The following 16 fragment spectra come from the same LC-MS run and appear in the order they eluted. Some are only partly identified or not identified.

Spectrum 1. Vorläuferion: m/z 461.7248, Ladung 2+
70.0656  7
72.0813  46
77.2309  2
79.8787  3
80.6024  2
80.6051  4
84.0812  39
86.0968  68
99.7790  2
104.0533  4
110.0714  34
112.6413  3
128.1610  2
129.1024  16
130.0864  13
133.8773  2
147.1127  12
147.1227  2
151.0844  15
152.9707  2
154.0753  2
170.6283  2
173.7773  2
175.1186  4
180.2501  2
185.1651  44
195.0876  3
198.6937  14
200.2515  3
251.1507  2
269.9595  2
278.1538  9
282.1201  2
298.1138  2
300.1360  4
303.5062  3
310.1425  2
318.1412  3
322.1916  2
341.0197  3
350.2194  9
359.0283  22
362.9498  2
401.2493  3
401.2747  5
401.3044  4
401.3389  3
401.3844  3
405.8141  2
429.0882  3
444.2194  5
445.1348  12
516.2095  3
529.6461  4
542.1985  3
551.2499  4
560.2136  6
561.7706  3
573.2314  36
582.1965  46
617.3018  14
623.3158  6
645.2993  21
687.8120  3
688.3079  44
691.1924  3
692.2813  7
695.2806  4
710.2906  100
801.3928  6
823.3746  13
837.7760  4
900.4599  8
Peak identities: 147.11 (y1), 278.15 (y2), 516.21 (y4), 573.23 (y5), 710.29 (y6), 823.37 (y7), 350.22 (b3), 645.30 (b6), 129.10 (y1-H2O), 130.09 (y1-NH3), 692.28 (y6-H2O), 185.17 (a2), 617.30 (a6), 195.09 (internal-HG), 251.15 (internal-IH), 282.12 (internal-HGS), 72.08 (imm. V), 84.08 (imm. K-NH3), 86.10 (imm. L/I), 104.05 (imm. M), 110.07 (imm. H)
Potential peptides:
#1 VIHGSEMK and a sodium ion in place of a proton (+21.982 Da), position not fixed by the fragments (confidence 0.90)

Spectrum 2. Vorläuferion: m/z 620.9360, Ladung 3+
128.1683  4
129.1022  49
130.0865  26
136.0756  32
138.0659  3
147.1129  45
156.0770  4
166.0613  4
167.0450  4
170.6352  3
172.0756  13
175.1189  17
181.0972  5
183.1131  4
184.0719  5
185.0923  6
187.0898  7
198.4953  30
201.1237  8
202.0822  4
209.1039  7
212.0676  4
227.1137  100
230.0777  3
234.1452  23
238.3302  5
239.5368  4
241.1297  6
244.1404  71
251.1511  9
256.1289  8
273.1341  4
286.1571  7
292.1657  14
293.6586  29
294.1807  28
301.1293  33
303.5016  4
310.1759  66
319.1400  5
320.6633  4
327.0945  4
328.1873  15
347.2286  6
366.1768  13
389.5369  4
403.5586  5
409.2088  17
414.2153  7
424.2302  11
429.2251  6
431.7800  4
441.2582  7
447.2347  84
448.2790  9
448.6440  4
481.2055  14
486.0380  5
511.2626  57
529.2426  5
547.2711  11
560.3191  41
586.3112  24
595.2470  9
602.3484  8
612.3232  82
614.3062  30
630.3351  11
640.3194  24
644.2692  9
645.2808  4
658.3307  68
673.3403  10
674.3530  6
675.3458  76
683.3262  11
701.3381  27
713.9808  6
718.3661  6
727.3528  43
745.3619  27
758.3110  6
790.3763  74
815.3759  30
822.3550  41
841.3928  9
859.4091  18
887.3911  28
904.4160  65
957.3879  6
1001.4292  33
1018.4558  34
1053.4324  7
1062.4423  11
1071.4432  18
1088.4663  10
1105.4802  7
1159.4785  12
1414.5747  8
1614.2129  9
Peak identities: 147.11 (y1), 310.18 (y2), 447.23 (y3), 560.32 (y4), 675.35 (y5), 790.38 (y6), 904.42 (y7), 1018.46 (y8), 1105.48 (y9), 887.39 (y14^2), 244.14 (b2), 957.39 (b8), 1414.57 (b12), 129.10 (y1-H2O), 130.09 (y1-NH3), 292.17 (y2-H2O), 429.23 (y3-H2O), 1001.43 (y8-NH3), 227.11 (b2-NH3), 424.23 (b4-H2O), 511.26 (b5-H3PO4), 658.33 (b6-H3PO4), 745.36 (b7-H3PO4), 859.41 (b8-H3PO4), 1088.47 (b10-H3PO4), 184.07 (internal-SN-H2O), 202.08 (internal-SN), 230.08 (internal-ND), 251.15 (internal-IH), 273.13 (internal-HY-CO), 301.13 (internal-HY), 366.18 (internal-DIH), 414.22 (internal-IHY), 481.21 (internal-DDIH), 529.24 (internal-DIHY), 136.08 (imm. Y)
Potential peptides:
#1 SRPTS[+79.9663]FSNNDDIHYK (confidence 0.65)
#2 SRPT[+79.9663]SFSNNDDIHYK (confidence 0.30)

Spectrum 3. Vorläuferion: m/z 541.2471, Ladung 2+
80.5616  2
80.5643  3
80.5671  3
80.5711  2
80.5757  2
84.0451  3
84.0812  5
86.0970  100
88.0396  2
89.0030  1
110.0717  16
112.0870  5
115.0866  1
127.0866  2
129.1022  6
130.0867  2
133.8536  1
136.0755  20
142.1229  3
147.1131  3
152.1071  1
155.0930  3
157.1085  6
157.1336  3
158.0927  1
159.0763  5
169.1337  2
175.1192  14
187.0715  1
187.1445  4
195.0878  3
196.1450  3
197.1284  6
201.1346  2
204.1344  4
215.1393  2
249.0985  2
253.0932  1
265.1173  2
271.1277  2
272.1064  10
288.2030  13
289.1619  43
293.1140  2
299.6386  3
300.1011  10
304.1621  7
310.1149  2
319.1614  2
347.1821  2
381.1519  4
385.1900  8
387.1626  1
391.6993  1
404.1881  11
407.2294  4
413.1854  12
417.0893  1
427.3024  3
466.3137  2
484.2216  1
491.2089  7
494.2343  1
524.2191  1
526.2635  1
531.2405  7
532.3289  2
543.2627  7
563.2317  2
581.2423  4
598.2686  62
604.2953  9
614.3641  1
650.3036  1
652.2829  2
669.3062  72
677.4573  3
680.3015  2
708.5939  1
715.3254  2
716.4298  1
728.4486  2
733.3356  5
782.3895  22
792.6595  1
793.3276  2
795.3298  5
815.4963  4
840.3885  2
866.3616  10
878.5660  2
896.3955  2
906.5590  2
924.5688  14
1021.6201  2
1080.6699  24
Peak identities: 175.12 (y1), 289.16 (y2), 404.19 (y3), 598.27 (y5), 299.64 (y5^2), 669.31 (y6), 782.39 (y7), 391.70 (y7^2), 300.10 (b3), 413.19 (b4), 484.22 (b5), 793.33 (b8), 157.11 (y1-H2O), 158.09 (y1-NH3), 387.16 (y3-NH3), 524.22 (y4-NH3), 581.24 (y5-NH3), 652.28 (y6-NH3), 272.11 (a3), 385.19 (a4), 195.09 (internal-GH), 253.09 (internal-HD), 310.11 (internal-GHD), 381.15 (internal-AGHD), 86.10 (imm. L/I), 88.04 (imm. D), 110.07 (imm. H), 112.09 (imm. R-NH3)
Potential peptides:
#1 C[+39.9949]GVLAGHDNR (confidence 0.70)

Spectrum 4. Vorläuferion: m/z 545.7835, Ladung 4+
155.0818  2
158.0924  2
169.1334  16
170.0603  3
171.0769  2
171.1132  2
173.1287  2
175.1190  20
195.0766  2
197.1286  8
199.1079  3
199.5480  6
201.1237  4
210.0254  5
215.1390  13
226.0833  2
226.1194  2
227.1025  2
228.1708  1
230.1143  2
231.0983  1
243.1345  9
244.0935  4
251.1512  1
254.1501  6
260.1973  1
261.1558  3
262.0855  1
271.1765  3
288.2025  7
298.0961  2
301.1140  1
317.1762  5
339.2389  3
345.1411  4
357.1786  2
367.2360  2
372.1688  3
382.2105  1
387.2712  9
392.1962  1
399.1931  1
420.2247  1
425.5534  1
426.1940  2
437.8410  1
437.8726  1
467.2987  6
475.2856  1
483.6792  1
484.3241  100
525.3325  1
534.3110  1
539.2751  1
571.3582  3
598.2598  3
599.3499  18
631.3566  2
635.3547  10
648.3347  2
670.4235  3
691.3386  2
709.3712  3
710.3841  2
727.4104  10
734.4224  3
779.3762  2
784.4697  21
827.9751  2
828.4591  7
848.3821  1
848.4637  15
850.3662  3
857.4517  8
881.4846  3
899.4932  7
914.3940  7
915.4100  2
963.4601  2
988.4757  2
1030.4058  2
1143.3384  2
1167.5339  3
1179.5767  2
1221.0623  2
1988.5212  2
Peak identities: 175.12 (y1), 288.20 (y2), 387.27 (y3), 484.32 (y4), 599.35 (y5), 727.41 (y6), 828.46 (y7), 899.49 (y8), 426.19 (b3), 539.28 (b4), 914.39 (b7), 1167.53 (b10), 158.09 (y1-NH3), 271.18 (y2-NH3), 467.30 (y4-NH3), 710.38 (y6-NH3), 881.48 (y8-H2O), 169.13 (internal-PV-CO), 171.11 (internal-GI), 197.13 (internal-PV), 230.11 (internal-TQ), 244.09 (internal-QD), 251.15 (internal-HL), 254.15 (internal-PVG), 262.09 (internal-TC[+57.0215]), 298.10 (internal-C[+57.0215]H), 345.14 (internal-TQD), 367.24 (internal-PVGI)
Potential peptides:
#1 KC[+57.0215]HLNTC[+57.0215]PVGIATQDPVLR isolated at M+1 (confidence 0.99)
Calculated monoisotopic mass: 2178.1038 Da
Backbone bonds with an ion: 12 of 18

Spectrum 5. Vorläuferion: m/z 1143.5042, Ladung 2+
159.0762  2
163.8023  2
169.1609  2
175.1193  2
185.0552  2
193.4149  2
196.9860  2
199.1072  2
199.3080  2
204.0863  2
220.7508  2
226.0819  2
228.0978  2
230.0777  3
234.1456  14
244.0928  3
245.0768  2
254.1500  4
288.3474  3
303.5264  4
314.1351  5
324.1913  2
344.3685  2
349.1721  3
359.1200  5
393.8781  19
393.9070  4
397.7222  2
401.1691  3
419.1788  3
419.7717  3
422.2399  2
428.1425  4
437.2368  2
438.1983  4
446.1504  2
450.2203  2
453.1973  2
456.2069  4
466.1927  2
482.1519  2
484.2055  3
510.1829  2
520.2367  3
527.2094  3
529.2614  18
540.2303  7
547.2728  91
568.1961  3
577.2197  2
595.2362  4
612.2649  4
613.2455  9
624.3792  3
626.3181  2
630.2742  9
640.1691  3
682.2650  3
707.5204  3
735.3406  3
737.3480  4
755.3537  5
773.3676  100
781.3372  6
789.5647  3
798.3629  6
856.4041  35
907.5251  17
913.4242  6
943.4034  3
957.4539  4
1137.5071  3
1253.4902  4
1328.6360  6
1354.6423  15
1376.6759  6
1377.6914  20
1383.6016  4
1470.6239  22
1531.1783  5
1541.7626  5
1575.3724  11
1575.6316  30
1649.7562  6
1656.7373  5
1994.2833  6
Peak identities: 234.15 (y2), 349.17 (y3), 450.22 (y4), 547.27 (y5), 773.37 (y7), 1383.60 (y12), 1470.62 (y13), 1656.74 (y15), 159.08 (b2), 630.27 (b6), 529.26 (y5-H2O), 755.35 (y7-H2O), 856.40 (y8-H3PO4), 957.45 (y9-H3PO4), 1253.49 (y11-NH3), 254.15 (b3-H2O), 484.21 (b5-NH3), 612.26 (b6-H2O), 613.25 (b6-NH3), 798.36 (b8-H2O), 199.11 (internal-PT), 226.08 (internal-NE-H2O), 230.08 (internal-DN), 244.09 (internal-NE), 314.14 (internal-PTD), 359.12 (internal-DNE), 401.17 (internal-PTDS), 446.15 (internal-DNES), 540.23 (internal-PEPTD)
Potential peptides:
#1 GTIDNESVSLQSTT[+79.9663]PEPTDSK (confidence 0.80)
#2 GTIDNESVSLQS[+79.9663]TTPEPTDSK (confidence 0.10)
#3 GTIDNESVSLQST[+79.9663]TPEPTDSK (confidence 0.05)

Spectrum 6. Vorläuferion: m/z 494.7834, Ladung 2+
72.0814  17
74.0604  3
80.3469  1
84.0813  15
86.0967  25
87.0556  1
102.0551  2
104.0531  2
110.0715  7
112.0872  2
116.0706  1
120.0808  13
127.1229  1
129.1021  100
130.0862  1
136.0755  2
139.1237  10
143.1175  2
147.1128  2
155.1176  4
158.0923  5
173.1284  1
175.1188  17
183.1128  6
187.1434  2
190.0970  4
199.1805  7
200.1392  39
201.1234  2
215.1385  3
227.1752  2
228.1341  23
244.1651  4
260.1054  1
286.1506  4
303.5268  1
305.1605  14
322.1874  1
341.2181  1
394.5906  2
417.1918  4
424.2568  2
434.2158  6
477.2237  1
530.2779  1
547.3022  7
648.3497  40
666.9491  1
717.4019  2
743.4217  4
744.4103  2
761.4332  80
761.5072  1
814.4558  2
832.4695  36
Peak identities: 175.12 (y1), 434.22 (y3), 547.30 (y4), 648.35 (y5), 761.43 (y6), 832.47 (y7), 228.13 (b2), 341.22 (b3), 814.46 (b7), 158.09 (y1-NH3), 286.15 (y2-NH3), 417.19 (y3-NH3), 530.28 (y4-NH3), 743.42 (y6-H2O), 744.41 (y6-NH3), 424.26 (b4-H2O), 129.10 (a1), 200.14 (a2), 187.14 (internal-LT-CO), 215.14 (internal-LT), 260.11 (internal-MQ), 72.08 (imm. V), 74.06 (imm. T), 86.10 (imm. L/I), 104.05 (imm. M), 112.09 (imm. R-NH3)
Potential peptides:
#1 [+57.0215]-VALTLMQR (confidence 0.85)
Calculated monoisotopic mass: 987.5535 Da
Backbone bonds with an ion: 6 of 7

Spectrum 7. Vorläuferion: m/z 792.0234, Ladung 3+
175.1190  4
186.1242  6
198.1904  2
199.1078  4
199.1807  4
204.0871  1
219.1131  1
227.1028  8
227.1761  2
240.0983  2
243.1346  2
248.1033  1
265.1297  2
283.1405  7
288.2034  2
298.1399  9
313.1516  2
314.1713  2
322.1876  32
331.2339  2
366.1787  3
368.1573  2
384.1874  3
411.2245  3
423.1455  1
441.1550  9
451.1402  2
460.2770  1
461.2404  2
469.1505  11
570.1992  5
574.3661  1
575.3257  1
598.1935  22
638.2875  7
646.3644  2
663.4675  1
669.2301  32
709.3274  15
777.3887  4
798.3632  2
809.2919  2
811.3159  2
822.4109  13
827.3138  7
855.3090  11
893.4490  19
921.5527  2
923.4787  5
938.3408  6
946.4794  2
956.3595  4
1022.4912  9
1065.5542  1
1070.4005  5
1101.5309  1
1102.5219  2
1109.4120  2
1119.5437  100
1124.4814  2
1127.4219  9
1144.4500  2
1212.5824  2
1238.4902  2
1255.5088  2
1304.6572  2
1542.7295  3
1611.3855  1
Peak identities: 175.12 (y1), 322.19 (y2), 219.11 (y3^2), 638.29 (y5), 709.33 (y6), 822.41 (y7), 893.45 (y8), 1022.49 (y9), 1119.54 (y10), 1304.66 (y12), 469.15 (b4), 598.19 (b5), 669.23 (b6), 855.31 (b7), 956.36 (b8), 1070.40 (b9), 1127.42 (b10), 1255.51 (b11), 1101.53 (y10-H2O), 1102.52 (y10-NH3), 451.14 (b4-H2O), 938.34 (b8-H2O), 1109.41 (b10-H2O), 1238.49 (b11-NH3), 441.16 (a4), 570.20 (a5), 827.31 (a7), 186.12 (internal-GK), 199.11 (internal-PE-CO), 227.10 (internal-PE), 298.14 (internal-PEA), 314.17 (internal-EAL), 368.16 (internal-THE), 411.22 (internal-PEAL)
Potential peptides:
#1 C[+39.9949]STHEAWTNGKPEALASNDFR (confidence 0.70)

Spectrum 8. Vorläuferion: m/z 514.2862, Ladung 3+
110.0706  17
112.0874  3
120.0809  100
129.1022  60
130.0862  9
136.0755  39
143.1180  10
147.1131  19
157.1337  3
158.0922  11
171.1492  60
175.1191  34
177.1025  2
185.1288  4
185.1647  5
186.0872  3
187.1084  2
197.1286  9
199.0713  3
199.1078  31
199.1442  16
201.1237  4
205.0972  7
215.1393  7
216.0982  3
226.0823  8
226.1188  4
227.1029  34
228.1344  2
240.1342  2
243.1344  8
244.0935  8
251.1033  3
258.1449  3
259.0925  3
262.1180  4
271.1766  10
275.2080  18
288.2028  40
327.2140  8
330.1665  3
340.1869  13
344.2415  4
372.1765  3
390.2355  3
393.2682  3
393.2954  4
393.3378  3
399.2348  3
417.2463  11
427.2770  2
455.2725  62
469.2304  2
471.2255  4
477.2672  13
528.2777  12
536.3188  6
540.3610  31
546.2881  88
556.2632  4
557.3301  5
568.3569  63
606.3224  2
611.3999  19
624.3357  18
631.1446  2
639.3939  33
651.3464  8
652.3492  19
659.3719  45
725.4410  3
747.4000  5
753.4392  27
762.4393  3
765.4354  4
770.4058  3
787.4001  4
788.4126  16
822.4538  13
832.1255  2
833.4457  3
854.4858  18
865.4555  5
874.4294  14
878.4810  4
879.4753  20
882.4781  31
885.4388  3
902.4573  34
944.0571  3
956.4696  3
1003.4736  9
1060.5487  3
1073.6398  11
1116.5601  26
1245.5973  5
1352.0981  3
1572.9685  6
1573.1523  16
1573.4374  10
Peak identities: 175.12 (y1), 288.20 (y2), 417.25 (y3), 546.29 (y4), 659.37 (y5), 788.41 (y6), 902.46 (y7), 327.21 (b2), 455.27 (b3), 568.36 (b4), 639.39 (b5), 753.44 (b6), 882.48 (b7), 158.09 (y1-NH3), 271.18 (y2-NH3), 399.23 (y3-H2O), 528.28 (y4-H2O), 770.41 (y6-H2O), 885.44 (y7-NH3), 956.47 (y8-NH3), 865.46 (b7-NH3), 427.28 (a3), 540.36 (a4), 611.40 (a5), 725.44 (a6), 854.49 (a7), 372.18 (internal-EIE), 112.09 (imm. R-NH3)
Potential peptides:
#1 [+57.0215]-RLQLANEIEEIR (confidence 0.70)

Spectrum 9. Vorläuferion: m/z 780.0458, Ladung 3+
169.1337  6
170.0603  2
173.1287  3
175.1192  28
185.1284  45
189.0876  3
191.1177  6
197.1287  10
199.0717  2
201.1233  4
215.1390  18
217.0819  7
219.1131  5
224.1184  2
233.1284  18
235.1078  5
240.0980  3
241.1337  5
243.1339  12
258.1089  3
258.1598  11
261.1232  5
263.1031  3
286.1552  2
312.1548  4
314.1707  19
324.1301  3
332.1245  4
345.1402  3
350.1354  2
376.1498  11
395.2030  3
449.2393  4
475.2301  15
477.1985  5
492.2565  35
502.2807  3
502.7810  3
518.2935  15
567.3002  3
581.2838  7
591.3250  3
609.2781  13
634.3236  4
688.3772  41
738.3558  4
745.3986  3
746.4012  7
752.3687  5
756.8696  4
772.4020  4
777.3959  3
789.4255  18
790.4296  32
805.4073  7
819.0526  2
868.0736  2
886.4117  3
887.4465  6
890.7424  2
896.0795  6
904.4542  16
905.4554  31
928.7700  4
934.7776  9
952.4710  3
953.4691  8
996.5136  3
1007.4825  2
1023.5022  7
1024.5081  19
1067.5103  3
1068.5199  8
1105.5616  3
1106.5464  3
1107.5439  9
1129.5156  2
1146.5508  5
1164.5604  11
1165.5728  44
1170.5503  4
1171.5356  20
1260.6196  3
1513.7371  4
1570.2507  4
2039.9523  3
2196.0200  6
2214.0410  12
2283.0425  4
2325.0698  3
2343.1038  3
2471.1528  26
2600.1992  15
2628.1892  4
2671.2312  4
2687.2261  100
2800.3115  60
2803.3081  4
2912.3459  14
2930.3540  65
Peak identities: no ion series assigned
Potential peptides: unassigned

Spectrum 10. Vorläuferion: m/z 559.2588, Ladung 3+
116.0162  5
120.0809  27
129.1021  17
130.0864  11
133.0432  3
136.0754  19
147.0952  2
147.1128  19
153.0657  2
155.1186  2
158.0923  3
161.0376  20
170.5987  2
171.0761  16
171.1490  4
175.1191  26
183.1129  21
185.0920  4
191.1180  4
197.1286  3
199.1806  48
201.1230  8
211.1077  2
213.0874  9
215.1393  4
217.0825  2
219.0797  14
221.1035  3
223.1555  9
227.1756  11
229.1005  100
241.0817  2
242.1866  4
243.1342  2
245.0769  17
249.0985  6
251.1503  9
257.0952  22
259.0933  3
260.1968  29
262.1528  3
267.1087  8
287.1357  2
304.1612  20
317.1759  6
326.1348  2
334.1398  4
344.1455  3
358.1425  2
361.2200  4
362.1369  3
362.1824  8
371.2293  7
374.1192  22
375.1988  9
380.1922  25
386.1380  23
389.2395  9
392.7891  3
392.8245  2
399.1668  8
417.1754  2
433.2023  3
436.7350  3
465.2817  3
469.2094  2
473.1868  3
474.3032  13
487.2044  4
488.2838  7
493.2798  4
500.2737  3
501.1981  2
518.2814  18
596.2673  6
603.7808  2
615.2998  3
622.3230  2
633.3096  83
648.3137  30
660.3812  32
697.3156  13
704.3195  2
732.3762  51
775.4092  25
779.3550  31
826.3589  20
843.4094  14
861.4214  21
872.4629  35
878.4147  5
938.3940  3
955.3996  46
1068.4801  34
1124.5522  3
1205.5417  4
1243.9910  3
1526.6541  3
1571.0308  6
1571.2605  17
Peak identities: 175.12 (y1), 304.16 (y2), 375.20 (y3), 488.28 (y4), 648.31 (y5), 779.36 (y6), 878.41 (y7), 334.14 (b3), 158.09 (y1-NH3), 287.14 (y2-NH3), 191.12 (a2), 120.08 (imm. F), 133.04 (imm. C(cam)), 136.08 (imm. Y)
Potential peptides:
#1 FADYTAQVMC[+57.0215]LAER isolated at M+1 (confidence 0.90)
Calculated monoisotopic mass: 1673.7542 Da
Backbone bonds with an ion: 8 of 13

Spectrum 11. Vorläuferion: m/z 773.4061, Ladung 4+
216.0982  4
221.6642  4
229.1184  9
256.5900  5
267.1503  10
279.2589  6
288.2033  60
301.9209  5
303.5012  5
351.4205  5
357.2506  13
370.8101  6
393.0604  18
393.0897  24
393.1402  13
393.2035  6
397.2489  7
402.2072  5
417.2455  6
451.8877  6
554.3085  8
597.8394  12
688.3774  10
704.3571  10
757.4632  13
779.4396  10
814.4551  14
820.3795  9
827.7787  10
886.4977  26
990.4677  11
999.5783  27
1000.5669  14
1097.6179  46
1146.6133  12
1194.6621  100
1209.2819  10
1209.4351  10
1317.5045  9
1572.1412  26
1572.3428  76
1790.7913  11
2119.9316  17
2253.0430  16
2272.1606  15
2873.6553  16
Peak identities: 288.20 (y2), 417.25 (y3), 554.31 (y4), 814.46 (y6), 1000.57 (y8), 1097.62 (y9), 1194.66 (y10), 597.84 (y10^2), 779.44 (b7)
Potential peptides:
#1 KLLSEAHFDDNTEVLIAPPSVFLHEIR (confidence 0.90)
Calculated monoisotopic mass: 3089.6186 Da
Backbone bonds with an ion: 8 of 26

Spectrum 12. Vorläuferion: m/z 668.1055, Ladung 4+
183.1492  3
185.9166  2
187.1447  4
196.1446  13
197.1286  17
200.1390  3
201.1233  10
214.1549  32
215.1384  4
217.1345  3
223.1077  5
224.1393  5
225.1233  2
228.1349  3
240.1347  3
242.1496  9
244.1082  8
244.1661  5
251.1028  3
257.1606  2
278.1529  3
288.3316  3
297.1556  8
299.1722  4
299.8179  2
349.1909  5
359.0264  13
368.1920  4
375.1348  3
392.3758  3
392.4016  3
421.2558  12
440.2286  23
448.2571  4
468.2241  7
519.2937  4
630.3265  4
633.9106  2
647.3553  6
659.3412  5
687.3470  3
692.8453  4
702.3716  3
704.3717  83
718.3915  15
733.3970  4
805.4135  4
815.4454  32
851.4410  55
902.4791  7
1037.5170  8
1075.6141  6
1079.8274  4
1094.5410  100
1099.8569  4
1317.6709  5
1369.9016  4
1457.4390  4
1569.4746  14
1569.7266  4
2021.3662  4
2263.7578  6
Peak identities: 278.15 (y2), 349.19 (y3), 448.26 (y4), 519.29 (y5), 647.36 (y6), 718.39 (y7), 815.45 (y8), 902.48 (y9), 733.40 (b7), 692.85 (b12^2), 630.33 (y6-NH3)
Potential peptides:
#1 GTGRITFKTFC[+57.0215]DVLGLSPAQAVAMK isolated at M+1 (confidence 0.90)
Calculated monoisotopic mass: 2667.3877 Da
Backbone bonds with an ion: 10 of 24

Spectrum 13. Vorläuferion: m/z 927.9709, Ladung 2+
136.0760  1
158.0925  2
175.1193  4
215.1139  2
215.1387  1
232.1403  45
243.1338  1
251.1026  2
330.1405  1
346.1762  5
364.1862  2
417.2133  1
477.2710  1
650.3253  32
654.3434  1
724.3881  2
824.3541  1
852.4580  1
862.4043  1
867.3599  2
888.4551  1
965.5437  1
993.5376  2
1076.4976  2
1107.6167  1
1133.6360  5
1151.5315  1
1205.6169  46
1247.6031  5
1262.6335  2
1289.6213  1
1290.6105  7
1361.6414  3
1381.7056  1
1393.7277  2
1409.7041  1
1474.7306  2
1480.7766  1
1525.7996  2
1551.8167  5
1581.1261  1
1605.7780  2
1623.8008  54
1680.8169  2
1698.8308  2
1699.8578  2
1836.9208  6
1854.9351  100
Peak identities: no ion series assigned
Potential peptides: unknown

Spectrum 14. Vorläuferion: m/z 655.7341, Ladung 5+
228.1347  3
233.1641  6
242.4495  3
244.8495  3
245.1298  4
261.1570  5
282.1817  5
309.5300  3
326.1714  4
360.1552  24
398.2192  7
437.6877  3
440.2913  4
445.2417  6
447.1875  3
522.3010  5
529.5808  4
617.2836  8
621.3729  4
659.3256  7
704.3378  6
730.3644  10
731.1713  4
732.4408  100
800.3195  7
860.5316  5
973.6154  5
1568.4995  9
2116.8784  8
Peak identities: 522.30 (y4), 732.44 (y6), 860.53 (y7), 973.62 (y8), 261.16 (b2), 398.22 (b3), 659.33 (b5), 730.36 (b6), 233.16 (a2), 245.13 (internal-PF), 326.17 (internal-PLD), 360.16 (internal-PFD), 445.24 (internal-PLFS), 447.19 (internal-APYD)
Potential peptides:
#1 IFHNFAPYDAHESPLDSPFDIKPLFSLR isolated at M+1 (confidence 0.90)
Calculated monoisotopic mass: 3272.6295 Da
Backbone bonds with an ion: 8 of 27

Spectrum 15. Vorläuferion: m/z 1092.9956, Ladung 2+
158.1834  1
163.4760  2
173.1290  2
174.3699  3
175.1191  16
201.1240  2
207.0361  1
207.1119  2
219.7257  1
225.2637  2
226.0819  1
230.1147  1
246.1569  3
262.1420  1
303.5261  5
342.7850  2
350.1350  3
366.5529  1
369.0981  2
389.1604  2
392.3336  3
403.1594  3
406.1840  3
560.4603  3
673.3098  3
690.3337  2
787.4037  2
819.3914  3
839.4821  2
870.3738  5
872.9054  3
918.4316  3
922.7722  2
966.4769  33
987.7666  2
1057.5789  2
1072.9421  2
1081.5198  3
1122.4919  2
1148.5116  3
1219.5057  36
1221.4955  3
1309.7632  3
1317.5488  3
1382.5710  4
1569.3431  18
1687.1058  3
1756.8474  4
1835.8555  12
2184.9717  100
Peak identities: 175.12 (y1), 246.16 (y2), 406.18 (y3), 690.33 (y6), 966.48 (y8), 1835.86 (y16), 918.43 (y16^2), 350.14 (b3), 1219.51 (b11), 1382.57 (b12), 389.16 (y3-NH3), 673.31 (y6-NH3), 207.11 (a2), 2184.97 (parent)
Potential peptides:
#1 SFDLGIFNMGDYINAVC[+57.0215]AR and a sodium ion in place of a proton (+21.982 Da), position not fixed by the fragments (confidence 0.40)

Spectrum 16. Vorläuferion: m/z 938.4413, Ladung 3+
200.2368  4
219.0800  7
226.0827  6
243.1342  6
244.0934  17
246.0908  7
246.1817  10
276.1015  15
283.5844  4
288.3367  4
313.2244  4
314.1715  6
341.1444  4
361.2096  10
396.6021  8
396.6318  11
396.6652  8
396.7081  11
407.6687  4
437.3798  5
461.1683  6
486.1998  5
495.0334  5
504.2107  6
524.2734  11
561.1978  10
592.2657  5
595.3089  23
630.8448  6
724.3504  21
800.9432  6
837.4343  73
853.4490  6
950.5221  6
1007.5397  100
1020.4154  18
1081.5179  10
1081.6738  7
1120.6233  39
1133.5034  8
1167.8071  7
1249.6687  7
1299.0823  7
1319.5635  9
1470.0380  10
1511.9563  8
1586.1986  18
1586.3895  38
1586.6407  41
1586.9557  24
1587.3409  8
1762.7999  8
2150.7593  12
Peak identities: 246.18 (y2), 361.21 (y3), 524.27 (y4), 595.31 (y5), 724.35 (y6), 837.43 (y7), 950.52 (y8), 1007.54 (y9), 1120.62 (y10), 1249.67 (y11), 219.08 (b2), 276.10 (b3), 504.21 (b5), 1020.42 (b10), 1133.50 (b11), 1319.56 (b13), 1081.52 (y20-NH3^2), 486.20 (b5-H2O), 226.08 (internal-NE-H2O), 243.13 (internal-EL), 244.09 (internal-NE), 246.09 (internal-MN), 314.17 (internal-IEA)
Potential peptides:
#1 SMGLDMNN[+0.9840]GVIADMNELGIIEAYDVK (confidence 0.80)
#2 SMGLDMN[+0.9840]NGVIADMNELGIIEAYDVK (confidence 0.15)

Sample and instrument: Organism(s): Schistosoma mansoni. Sample conditions: material: esophageal fragment; time: adult, 45 days after mouse infection. Proteolysis: trypsin.